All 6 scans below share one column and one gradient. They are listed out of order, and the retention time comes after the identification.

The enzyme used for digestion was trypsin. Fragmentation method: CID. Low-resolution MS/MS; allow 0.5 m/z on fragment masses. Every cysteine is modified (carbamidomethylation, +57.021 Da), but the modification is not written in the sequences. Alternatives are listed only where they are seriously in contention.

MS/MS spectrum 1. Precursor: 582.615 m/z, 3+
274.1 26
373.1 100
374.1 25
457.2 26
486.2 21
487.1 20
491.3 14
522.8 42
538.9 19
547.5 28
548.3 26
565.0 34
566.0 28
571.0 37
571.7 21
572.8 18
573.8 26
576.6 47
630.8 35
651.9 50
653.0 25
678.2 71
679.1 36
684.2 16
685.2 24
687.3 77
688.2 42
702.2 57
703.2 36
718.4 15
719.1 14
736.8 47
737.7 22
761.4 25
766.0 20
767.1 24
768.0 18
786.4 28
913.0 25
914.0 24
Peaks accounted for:
274.1  y(2) +VR
373.1  y(3) +V
486.2  y(4) +L
702.2  y(6) +DT
547.5  y(9)^2+ +NFM
651.9  b(5)
766.0  b(6) +N
913.0  b(7) +F
457.2  b(7)^2+
522.8  b(8)^2+ +M
630.8  b(10)^2+ +DT
687.3  b(11)^2+ +L
736.8  b(12)^2+ +V
786.4  b(13)^2+ +V
684.2  y(6)-H2O
685.2  y(6)-NH3
718.4  y(12)-H2O^2+
571.0  b(9)-H2O^2+
678.2  b(11)-H2O^2+
576.6  precursor-H2O^3+
374.1  y(3) iso1
653.0  b(5) iso1
Interpretation: YEEMVNFMDTLVVR, probability 99%
Eluted at 79.3 min

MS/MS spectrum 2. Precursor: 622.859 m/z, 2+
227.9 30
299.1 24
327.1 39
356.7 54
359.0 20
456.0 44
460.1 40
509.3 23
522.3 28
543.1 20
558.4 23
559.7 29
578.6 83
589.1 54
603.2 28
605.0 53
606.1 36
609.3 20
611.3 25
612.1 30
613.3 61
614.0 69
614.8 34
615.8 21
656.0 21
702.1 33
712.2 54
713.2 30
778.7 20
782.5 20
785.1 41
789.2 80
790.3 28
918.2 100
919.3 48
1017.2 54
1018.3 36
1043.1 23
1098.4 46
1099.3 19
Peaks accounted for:
359.0  y(3) +LVK
460.1  y(4) +T
589.1  y(5) +E
702.1  y(6) +L
789.2  y(7) +S
918.2  y(8) +E
1017.2  y(9) +V
509.3  y(9)^2+
227.9  b(3) +AGV
327.1  b(4) +V
456.0  b(5) +E
543.1  b(6) +S
656.0  b(7) +L
785.1  b(8) +E
1098.4  b(11) +TLV
299.1  a(4)
614.0  precursor-H2O^2+
790.3  y(7) iso1
919.3  y(8) iso1
1018.3  y(9) iso1
1099.3  b(11) iso1
Interpretation: AGVVESLETLVK, probability 99%
Eluted at 66.6 min

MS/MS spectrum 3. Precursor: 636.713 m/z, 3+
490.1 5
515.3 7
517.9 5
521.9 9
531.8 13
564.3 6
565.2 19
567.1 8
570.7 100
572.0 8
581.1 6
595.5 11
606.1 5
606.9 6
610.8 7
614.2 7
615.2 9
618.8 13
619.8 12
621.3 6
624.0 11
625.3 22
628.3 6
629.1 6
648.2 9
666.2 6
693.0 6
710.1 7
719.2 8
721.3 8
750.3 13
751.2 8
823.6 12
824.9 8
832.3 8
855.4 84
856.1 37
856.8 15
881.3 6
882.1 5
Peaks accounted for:
490.1  y(4)
648.2  y(6) +AS
719.2  y(7) +A
832.3  y(8) +I
521.9  y(10)^2+ +PI
615.2  y(12)^2+ +VS
855.4  y(17)^2+
595.5  b(12)^2+
824.9  b(17)^2+
565.2  y(11)^2+ or a(6)
750.3  y(15)^2+ or b(16)-H2O^2+
Interpretation: VVPLPSSVSPIIAASVMLK, probability 99%
Eluted at 83.8 min

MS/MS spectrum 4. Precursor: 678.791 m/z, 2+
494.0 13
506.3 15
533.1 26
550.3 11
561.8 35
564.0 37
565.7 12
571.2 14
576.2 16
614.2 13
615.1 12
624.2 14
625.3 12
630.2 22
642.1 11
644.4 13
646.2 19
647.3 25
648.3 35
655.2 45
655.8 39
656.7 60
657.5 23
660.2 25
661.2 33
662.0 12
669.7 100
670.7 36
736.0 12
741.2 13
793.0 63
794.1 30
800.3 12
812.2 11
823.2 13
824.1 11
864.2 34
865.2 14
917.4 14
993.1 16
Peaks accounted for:
576.2  y(5)
736.0  y(6) +C
793.0  y(7) +G
864.2  y(8) +A
993.1  y(9) +E
561.8  y(10)^2+ +E
564.0  b(5)
669.7  precursor-H2O^2+
794.1  y(7) iso1
865.2  y(8) iso1
Interpretation: AYEEAGCSDNLK, probability 99%
Eluted at 24.8 min

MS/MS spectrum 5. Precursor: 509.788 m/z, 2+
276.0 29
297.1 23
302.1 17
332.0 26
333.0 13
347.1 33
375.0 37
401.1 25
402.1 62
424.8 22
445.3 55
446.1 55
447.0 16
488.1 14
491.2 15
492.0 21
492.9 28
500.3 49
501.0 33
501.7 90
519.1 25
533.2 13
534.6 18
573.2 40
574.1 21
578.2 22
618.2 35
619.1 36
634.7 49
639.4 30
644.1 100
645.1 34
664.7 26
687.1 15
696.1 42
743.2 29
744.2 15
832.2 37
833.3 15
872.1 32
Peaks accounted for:
332.0  y(3) +NAK
573.2  y(5) +QL
644.1  y(6) +A
743.2  y(7) +V
276.0  b(3) +AGF
375.0  b(4) +V
446.1  b(5) +A
574.1  b(6) +Q
687.1  b(7) +L
501.0  precursor-H2O^2+
447.0  b(5) iso1
645.1  y(6) iso1
744.2  y(7) iso1
Interpretation: AGFVAQLNAK, probability 99%
Eluted at 36.4 min

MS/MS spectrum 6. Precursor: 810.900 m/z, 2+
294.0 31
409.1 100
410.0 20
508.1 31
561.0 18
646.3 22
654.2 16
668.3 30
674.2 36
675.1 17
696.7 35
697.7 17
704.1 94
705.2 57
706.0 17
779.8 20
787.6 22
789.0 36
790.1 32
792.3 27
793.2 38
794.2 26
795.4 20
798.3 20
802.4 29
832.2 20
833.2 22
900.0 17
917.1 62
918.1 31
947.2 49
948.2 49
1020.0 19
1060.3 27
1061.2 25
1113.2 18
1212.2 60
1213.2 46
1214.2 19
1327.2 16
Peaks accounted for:
294.0  y(2) +FK
409.1  y(3) +D
508.1  y(4) +V
704.1  y(6) +PV
832.2  y(7) +Q
947.2  y(8) +D
1060.3  y(9) +L
646.3  y(11)^2+ +CA
696.7  y(12)^2+ +T
561.0  b(5)
674.2  b(6) +L
789.0  b(7) +D
917.1  b(8) +Q
1113.2  b(10) +PV
1212.2  b(11) +V
1327.2  b(12) +D
900.0  b(8)-NH3
410.0  y(3) iso1
675.1  b(6) iso1
918.1  b(8) iso1
1213.2  b(11) iso1
Interpretation: DLTCALDQPVVDFK, probability 99%
Eluted at 66.6 min